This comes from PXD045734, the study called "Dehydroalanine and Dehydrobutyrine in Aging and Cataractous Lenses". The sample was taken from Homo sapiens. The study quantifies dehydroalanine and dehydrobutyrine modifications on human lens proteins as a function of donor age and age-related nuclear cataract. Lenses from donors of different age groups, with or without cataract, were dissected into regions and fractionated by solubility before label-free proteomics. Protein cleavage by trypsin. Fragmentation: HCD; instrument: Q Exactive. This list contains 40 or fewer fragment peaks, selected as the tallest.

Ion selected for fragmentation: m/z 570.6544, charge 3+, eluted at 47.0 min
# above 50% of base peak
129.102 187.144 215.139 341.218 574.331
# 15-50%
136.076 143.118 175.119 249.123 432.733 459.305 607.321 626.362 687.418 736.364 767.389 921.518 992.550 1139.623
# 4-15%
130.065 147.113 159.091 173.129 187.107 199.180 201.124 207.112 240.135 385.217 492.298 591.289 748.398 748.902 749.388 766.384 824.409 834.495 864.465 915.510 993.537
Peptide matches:
* TLNNKFASFIDK[+57.0215]VR (more likely than not)
Measured neutral mass: 1708.941 Da
Labelled peaks: 175.119: y1; 187.144: a2; 215.139: b2; 459.305: y3; 574.331: y4; 687.418: y5; 748.398: y12++; 748.902: y12++ isotope; 921.518: y7; 992.550: y8; 1139.623: y9